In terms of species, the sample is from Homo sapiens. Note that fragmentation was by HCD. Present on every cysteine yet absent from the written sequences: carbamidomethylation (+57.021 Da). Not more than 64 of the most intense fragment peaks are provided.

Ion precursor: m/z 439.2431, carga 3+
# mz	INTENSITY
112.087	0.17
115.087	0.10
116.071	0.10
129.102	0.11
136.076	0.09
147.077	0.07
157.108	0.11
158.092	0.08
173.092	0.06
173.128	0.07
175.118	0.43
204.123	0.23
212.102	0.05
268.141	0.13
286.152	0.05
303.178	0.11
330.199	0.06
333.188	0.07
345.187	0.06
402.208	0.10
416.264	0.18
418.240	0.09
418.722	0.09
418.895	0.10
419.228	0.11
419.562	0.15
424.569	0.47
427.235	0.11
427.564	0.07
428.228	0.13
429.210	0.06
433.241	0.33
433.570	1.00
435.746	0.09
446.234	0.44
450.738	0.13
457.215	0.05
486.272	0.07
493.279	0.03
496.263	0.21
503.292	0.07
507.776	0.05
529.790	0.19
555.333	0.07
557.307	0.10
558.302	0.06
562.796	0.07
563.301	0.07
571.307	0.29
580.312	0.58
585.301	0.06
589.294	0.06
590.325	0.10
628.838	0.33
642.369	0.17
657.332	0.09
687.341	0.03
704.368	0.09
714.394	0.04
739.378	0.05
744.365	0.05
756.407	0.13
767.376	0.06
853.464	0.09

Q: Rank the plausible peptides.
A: RTSTPNSRIQR - 99%

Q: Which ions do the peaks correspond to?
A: R-NH3 immonium (112.087), y1-H2O (157.108), y1-NH3 (158.092), y1 (175.118), int. PN (212.102), y2-NH3 (286.152), y2 (303.178), y5^2 (330.199), b3 (345.187), y3 (416.264), a4 (418.240), y7-NH3^2 (427.235), b4-H2O (428.228), b4-NH3 (429.210), precursor-H2O^3 (433.241), precursor-NH3^3 (433.570), y7^2 (435.746), b4 (446.234), b8^2 (450.738), y8^2 (486.272), y9^2 (529.790), y4-NH3 (555.333), b10-NH3^2 (562.796), b10-NH3^2 iso1 (563.301), b10^2 (571.307), y10^2 (580.312), y5-NH3 (642.369), b6 (657.332), b7 (744.365), y6-NH3 (756.407), y7-NH3 (853.464)

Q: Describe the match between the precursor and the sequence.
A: -3.2 ppm, based on a calculated m/z of 439.2445.

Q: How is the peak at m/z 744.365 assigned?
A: m/z 744.365 represents b7, namely the first 7 residues (RTSTPNS), charge 1+.